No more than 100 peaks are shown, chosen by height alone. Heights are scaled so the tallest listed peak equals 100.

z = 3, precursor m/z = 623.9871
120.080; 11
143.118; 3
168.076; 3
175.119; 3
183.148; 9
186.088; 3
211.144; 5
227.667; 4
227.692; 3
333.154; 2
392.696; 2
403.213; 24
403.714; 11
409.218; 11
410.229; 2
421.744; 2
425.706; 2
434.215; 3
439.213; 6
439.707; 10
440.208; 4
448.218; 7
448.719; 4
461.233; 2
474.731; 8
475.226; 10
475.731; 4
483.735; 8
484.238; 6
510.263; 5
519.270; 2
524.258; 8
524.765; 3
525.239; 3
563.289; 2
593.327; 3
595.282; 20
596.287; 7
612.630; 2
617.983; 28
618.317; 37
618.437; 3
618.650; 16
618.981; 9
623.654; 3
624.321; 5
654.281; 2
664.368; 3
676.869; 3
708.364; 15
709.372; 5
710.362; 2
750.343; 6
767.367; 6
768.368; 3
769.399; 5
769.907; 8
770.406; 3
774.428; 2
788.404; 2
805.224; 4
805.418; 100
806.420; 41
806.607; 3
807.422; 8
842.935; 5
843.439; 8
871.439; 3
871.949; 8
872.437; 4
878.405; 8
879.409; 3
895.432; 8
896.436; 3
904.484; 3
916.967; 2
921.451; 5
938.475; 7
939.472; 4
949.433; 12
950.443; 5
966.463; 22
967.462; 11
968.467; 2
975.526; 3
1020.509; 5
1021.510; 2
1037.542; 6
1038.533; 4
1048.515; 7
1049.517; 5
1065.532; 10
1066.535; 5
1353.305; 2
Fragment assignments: Imm-F at 120.080 | b2-H2O at 168.076 | y1 at 175.119 | internal PL-CO at 183.148 | b2 at 186.088 | internal PL at 211.144 | b3 at 333.154 | y7++ at 403.213 | y7++ M+1 at 403.714 | y3 at 409.218 | internal PLADS at 484.238 | y5 at 595.282 | y5 M+1 at 596.287 | parent-H2O+++ at 617.983 | parent-NH3+++ at 618.317 | parent-NH3+++ M+1 at 618.650 | parent-NH3+++ M+2 at 618.981 | b6 at 654.281 | y6 at 708.364 | y6 M+1 at 709.372 | b7-NH3 at 750.343 | b7 at 767.367 | b7 M+1 at 768.368 | y14++ at 769.399 | y14++ M+1 at 769.907 | y14++ M+2 at 770.406 | y7 at 805.418 | y7 M+1 at 806.420 | y7 M+2 at 807.422 | y15++ at 842.935 | y15++ M+1 at 843.439 | y16++ at 871.439 | b8-NH3 at 878.405 | b8-NH3 M+1 at 879.409 | b8 at 895.432 | b8 M+1 at 896.436 | y8 at 904.484 | b9-NH3 at 949.433 | b9-NH3 M+1 at 950.443 | b9 at 966.463 | b9 M+1 at 967.462 | b9 M+2 at 968.467 | y9 at 975.526 | a10 at 1037.542 | b10-NH3 at 1048.515 | b10-NH3 M+1 at 1049.517 | b10 at 1065.532 | b10 M+1 at 1066.535
Assignment: QGFGELLQAVPLADSFR plus a sodium ion in place of a proton (+21.982 Da), site not determined, 90%
From protein: DNA repair nuclease/redox regulator APEX1 (APEX1, P27695); Precursor neutral mass: 1868.939 Da

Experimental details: organism=Homo sapiens. Sample conditions: material: colon biopsy tissue; clinical group: severe ulcerative colitis; treatment: none (no infliximab history). Digestion enzyme: trypsin. The spectra come from Orbitrap Exploris 480, and fragmentation was by HCD.